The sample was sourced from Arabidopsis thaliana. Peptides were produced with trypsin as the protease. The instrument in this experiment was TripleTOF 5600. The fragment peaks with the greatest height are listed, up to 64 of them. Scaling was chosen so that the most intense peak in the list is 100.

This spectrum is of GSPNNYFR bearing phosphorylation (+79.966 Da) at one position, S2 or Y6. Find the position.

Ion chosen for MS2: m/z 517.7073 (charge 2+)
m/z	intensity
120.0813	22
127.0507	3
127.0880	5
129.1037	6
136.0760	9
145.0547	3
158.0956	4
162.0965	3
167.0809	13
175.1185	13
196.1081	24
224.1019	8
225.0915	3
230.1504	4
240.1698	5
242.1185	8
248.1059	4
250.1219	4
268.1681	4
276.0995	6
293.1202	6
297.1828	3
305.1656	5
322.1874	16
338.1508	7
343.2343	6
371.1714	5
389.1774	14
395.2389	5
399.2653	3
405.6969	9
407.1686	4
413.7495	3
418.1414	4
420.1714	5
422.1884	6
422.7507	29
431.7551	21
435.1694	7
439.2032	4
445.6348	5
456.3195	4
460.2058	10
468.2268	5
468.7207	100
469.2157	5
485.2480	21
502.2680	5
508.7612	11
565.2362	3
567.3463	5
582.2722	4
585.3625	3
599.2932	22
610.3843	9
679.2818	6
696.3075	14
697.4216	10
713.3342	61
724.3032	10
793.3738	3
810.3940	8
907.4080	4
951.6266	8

On the basis of y3 at 485.2480, y4 at 599.2932 and y5 at 713.3342, the site that fits is S2, not Y6. The site is S2: GS(ph)PNNYFR.

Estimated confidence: secure
Labelled peaks: 175.1185 y1 +R | 322.1874 y2 +F | 485.2480 y3 +Y | 599.2932 y4 +N | 713.3342 y5 +N | 810.3940 y6 +P | 405.6969 y6++ | 468.2268 y3-NH3 | 582.2722 y4-NH3 | 696.3075 y5-NH3 | 127.0507 b2-H3PO4 | 224.1019 b3-H3PO4 | 468.7207 precursor-H3PO4++ | 120.0813 immonium F | 136.0760 immonium Y